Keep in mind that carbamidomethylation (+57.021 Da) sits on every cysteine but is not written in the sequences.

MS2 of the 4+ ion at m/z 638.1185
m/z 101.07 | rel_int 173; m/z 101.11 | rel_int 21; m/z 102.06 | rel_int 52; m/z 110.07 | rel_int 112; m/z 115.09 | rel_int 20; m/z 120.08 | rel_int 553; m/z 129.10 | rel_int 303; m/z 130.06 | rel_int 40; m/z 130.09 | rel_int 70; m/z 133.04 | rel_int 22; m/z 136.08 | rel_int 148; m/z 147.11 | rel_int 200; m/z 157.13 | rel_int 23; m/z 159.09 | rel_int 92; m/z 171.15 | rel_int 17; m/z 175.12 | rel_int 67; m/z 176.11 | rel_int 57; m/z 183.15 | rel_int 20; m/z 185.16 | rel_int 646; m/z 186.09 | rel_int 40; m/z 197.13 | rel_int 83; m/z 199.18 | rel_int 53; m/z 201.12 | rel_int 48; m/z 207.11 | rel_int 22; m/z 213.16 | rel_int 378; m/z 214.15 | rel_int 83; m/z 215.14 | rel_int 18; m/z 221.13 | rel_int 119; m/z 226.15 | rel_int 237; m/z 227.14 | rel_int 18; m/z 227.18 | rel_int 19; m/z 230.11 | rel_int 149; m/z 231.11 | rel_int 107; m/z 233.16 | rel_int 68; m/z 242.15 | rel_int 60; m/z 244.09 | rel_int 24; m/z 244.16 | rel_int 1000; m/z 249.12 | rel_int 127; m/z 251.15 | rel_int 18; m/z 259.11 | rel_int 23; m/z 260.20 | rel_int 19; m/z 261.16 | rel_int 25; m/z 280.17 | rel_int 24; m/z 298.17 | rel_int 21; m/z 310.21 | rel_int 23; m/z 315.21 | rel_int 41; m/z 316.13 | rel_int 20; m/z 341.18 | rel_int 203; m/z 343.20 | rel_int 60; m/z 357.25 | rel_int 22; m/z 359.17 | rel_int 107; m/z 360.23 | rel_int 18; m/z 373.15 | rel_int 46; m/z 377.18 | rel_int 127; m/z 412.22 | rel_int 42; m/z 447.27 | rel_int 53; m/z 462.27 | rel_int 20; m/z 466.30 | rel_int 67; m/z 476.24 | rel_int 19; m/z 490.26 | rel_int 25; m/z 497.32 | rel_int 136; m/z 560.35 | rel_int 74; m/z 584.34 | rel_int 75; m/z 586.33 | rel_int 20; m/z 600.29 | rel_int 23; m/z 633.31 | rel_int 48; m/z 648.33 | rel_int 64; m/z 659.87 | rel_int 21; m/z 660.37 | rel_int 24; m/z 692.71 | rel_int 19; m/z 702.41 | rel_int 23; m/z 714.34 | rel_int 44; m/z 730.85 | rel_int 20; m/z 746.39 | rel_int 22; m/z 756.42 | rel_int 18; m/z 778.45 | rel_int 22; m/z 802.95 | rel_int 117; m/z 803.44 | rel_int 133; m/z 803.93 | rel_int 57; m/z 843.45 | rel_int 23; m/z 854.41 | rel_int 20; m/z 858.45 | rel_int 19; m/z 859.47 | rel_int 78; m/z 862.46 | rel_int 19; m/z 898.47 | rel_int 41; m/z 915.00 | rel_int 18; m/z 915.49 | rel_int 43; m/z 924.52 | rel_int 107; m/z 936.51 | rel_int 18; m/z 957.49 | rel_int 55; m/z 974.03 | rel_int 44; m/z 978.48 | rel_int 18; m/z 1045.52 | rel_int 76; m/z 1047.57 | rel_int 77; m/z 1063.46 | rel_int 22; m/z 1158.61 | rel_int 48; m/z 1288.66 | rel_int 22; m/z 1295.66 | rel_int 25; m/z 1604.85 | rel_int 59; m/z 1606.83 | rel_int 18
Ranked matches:
- VLFTQLPVLHIFAINSTAPKDPK - fairly confident, 90%
Modified residues: none | Explained intensity: 69% | Taxon: Homo sapiens | Observed mass: 2548.445 Da
Ion assignments:
y2: 244.16
a2: 185.16
imm F: 120.08
b2: 213.16
y1-H2O: 129.10
y2-H2O: 226.15
y3-H2O: 341.18
y1: 147.11
imm Q: 101.07
internal TQ: 230.11
internal FT: 249.12
internal FTQ: 377.18
internal FT-CO: 221.13
imm H: 110.07
internal FTQ-H2O: 359.17
y17(2+): 924.52
internal FT-H2O: 231.11
internal PV: 197.13
internal QL-CO: 214.15
y5: 584.34
internal PVLHI: 560.35
y1-NH3: 130.09
internal LF-CO: 233.16
internal QL: 242.15
internal TQL: 343.20
y9: 957.49
internal PVLH: 447.27
internal APKD: 412.22
internal LFTQ: 490.26
internal LF: 261.16
y8: 843.45
b6: 702.41
internal LPV: 310.21
imm K: 101.11
y7: 756.42
b3: 360.23
internal LH: 251.15
y2-NH3: 227.14

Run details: Taxon: Homo sapiens. Sample conditions: material: ejaculated spermatozoa. Proteolysis was carried out with trypsin. Ion dissociation was performed by HCD.